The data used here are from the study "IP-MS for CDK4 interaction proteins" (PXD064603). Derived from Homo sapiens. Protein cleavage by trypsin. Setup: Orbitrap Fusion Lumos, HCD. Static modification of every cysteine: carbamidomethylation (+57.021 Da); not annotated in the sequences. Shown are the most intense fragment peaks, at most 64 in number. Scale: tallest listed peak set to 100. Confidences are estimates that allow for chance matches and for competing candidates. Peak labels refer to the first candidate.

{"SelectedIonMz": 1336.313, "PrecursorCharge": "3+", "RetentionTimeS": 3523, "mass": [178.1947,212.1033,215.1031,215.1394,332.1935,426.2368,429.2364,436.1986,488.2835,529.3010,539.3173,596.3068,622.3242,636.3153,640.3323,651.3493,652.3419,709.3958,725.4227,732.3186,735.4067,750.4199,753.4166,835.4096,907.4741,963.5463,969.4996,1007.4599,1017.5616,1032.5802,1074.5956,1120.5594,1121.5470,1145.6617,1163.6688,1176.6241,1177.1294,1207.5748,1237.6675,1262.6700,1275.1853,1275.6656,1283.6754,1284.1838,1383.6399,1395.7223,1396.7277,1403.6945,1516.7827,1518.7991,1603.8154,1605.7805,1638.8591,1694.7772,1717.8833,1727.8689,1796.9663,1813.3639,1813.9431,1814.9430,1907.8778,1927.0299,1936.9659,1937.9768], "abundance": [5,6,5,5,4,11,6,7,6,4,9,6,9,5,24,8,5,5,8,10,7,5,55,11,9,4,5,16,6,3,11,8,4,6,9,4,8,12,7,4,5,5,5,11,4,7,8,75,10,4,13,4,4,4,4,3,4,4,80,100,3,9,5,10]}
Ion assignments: 332.1935 is y3 | 488.2835 is y5 | 651.3493 is y6 | 750.4199 is y7 | 1017.5616 is y10 | 1074.5956 is y11 | 1237.6675 is y12 | 1395.7223 is y14 | 1638.8591 is y17 | 1936.9659 is y20 | 1694.7772 is b14 | 1907.8778 is b16 | 1396.7277 is y14+i | 1937.9768 is y20+i
Assignment: (+27.99)-YM(+15.99)GSHIPESPLQFYVNYPNSGSVSAYGPGLVYGVANK
Reliability: outside chance, 30%